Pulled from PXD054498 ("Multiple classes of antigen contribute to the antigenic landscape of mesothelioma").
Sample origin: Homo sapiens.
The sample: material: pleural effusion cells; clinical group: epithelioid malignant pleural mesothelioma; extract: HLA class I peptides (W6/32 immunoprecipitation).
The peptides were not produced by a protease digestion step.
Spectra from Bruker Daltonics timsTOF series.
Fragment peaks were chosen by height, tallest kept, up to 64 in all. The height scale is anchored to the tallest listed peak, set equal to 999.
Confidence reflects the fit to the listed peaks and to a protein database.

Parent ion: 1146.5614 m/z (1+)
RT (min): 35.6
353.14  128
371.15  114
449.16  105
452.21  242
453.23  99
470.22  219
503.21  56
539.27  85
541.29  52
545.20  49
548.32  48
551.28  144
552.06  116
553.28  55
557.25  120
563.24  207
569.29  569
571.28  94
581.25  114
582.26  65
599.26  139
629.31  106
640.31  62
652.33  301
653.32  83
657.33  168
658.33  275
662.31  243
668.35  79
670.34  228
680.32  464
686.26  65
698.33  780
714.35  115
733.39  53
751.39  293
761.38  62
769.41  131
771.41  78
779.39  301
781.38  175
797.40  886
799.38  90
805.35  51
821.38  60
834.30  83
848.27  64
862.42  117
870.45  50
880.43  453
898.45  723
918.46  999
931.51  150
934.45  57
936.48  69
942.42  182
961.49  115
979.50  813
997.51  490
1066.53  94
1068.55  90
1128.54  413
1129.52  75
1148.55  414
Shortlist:
1) EVPDGTVVTVM (0.99)
Calculated mass: 1145.5638 Da
Intensity explained: 59%
Cleavages seen: 6 of 10
Taxon: Homo sapiens
Annotated peaks: 548.32 -> y5 | 918.46 -> y9 | 599.26 -> b6 | 698.33 -> b7 | 797.40 -> b8 | 898.45 -> b9 | 997.51 -> b10 | 581.25 -> b6-H2O | 680.32 -> b7-H2O | 779.39 -> b8-H2O | 880.43 -> b9-H2O | 979.50 -> b10-H2O | 670.34 -> a7 | 870.45 -> a9 | 1128.54 -> precursor-H2O | 1129.52 -> precursor-NH3 | 371.15 -> int. PDGT | 470.22 -> int. PDGTV | 569.29 -> int. PDGTVV